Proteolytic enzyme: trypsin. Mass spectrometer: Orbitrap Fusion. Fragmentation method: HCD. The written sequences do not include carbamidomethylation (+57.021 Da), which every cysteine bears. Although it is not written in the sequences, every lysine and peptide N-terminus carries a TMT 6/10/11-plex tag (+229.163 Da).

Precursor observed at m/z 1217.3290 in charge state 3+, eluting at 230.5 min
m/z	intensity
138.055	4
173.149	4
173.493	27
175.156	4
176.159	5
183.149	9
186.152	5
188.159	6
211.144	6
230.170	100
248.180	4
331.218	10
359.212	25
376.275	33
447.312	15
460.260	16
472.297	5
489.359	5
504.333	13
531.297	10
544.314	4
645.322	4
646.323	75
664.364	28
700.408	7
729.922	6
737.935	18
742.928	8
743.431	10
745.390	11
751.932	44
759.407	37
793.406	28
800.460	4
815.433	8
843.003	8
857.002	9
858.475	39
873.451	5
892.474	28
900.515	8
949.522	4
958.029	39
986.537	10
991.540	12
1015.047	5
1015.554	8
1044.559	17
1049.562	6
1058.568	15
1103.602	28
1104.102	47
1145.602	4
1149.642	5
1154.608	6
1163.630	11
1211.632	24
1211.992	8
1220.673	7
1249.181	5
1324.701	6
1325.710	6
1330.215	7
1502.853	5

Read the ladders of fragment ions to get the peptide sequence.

A neutral mass of 3648.965 Da follows from the precursor at m/z 1217.3290 with charge 3+.

The y ladder begins at 19.018 (water plus a proton) and is read from the C-terminus:
y1 376.275: +357.257 = K(+229.16)
y2 504.333: +128.058 = Q
y3 664.364: +160.031 = C(+57.02)
y4 793.406: +129.042 = E
y5 892.474: +99.068 = V
y6 991.540: +99.066 = V
y7 1154.608: +163.068 = Y
y8 1211.632: +57.024 = G
y9 1324.701: +113.069 = L/I
The last y ion falls 2325.27 short of MH+, which corresponds to a gap, left open

The b series goes from the N-terminus, and its starting value is a proton (1.007):
b1 359.212: +358.205 = E with the terminal +229.16
b2 460.260: +101.048 = T
b3 531.297: +71.037 = A
b4 646.323: +115.026 = D
b5 759.407: +113.084 = L/I
b6 858.475: +99.068 = V
b7 1044.559: +186.084 = W
b8 1145.602: +101.043 = T
b9 1502.853: +357.251 = K(+229.16)

Given the precursor mass, the b ion at 1502.853 and the y ion at 1324.701 break bonds that are 823.43 apart: a gap, left open

Partial sequence: ETADLVWTK(823.43 Da)LGYVVECQK. Read L as L or I.

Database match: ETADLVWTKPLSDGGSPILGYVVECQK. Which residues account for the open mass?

The gap of 823.43 is PLSDGGSPI, calculated 823.408.
Its calculated mass is 3648.968 Da, and the precursor gives 3648.965.

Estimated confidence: 0.99
Ions assigned:
183.149  int. PL-CO
211.144  int. PL
230.170  tag ion
331.218  a1
359.212  b1
376.275  y1
460.260  b2
504.333  y2
531.297  b3
544.314  int. PILGY
646.323  b4
664.364  y3
742.928  b9-H2O++
743.431  b9-H2O++ isotope
751.932  b9++
759.407  b5
793.406  y4
800.460  b10++
857.002  b11++
858.475  b6
892.474  y5
900.515  b12++
949.522  b13-NH3++
958.029  b13++
986.537  b14++
991.540  y6
1015.047  b15++
1015.554  b15++ isotope
1044.559  b7
1049.562  b16-H2O++
1058.568  b16++
1145.602  b8
1154.608  y7
1163.630  b18++
1211.632  y8
1324.701  y9
1325.710  y9 isotope
1330.215  b21++
1502.853  b9